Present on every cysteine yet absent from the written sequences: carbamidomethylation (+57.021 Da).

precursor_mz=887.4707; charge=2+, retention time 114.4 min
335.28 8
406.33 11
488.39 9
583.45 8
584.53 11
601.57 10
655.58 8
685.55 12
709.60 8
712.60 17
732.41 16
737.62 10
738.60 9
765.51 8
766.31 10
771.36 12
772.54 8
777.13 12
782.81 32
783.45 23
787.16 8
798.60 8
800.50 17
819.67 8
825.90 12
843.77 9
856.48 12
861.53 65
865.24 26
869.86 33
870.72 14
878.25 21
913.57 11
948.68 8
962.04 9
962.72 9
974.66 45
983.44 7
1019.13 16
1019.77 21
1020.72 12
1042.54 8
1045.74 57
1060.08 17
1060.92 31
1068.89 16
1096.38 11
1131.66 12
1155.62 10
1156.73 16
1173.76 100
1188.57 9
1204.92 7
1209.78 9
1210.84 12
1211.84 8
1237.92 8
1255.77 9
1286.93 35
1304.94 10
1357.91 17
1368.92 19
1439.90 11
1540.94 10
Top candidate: SNSQAIQAIENVLATSK, very high, 99%
Theoretical neutral mass: 1772.9268 Da
Mass error: +0.0 ppm
Explained intensity: 50%
Cleavages seen: 12 of 16
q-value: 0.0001
Protein: Pyridoxamine 5'-phosphate oxidase N-terminal domain-containing protein (NWMN_2282, A0A0H3KET0)
Location: 2-18
Organism: Staphylococcus aureus
Precursor neutral mass: 1772.927 Da
Marked peaks:
335.28 8 y(3)
406.33 11 y(4)
488.39 9 b(5)
583.45 8 b(6)-H2O
584.53 11 b(6)-NH3
601.57 10 y(6)-NH3 or b(6)
655.58 8 unknown
685.55 12 unknown
709.60 8 unknown
712.60 17 unknown
732.41 16 y(7)
737.62 10 unknown
738.60 9 unknown
765.51 8 unknown
766.31 10 unknown
771.36 12 unknown
772.54 8 unknown
777.13 12 unknown
782.81 32 unknown
783.45 23 b(8)-NH3
787.16 8 y(15) 2+
798.60 8 unknown
800.50 17 b(8)
819.67 8 unknown
825.90 12 unknown
843.77 9 unknown
856.48 12 unknown
861.53 65 y(8)
865.24 26 unknown
869.86 33 unknown
870.72 14 unknown
878.25 21 unknown
913.57 11 b(9)
948.68 8 unknown
962.04 9 unknown
962.72 9 unknown
974.66 45 y(9)
983.44 7 unknown
1019.13 16 unknown
1019.77 21 unknown
1020.72 12 unknown
1042.54 8 b(10)
1045.74 57 y(10)
1060.08 17 unknown
1060.92 31 unknown
1068.89 16 unknown
1096.38 11 unknown
1131.66 12 unknown
1155.62 10 unknown
1156.73 16 b(11) or y(11)-NH3
1173.76 100 y(11)
1188.57 9 unknown
1204.92 7 unknown
1209.78 9 unknown
1210.84 12 unknown
1211.84 8 unknown
1237.92 8 unknown
1255.77 9 b(12)
1286.93 35 y(12)
1304.94 10 unknown
1357.91 17 y(13)
1368.92 19 b(13)
1439.90 11 b(14)
1540.94 10 b(15)

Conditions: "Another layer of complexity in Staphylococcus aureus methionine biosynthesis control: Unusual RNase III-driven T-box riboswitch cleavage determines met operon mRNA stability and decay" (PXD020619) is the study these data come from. Taxonomy: Staphylococcus aureus subsp. aureus str. Newman. Proteins were subjected to digestion with trypsin. Fragmentation type: CID. Low-resolution MS/MS; allow 0.5 m/z on fragment masses.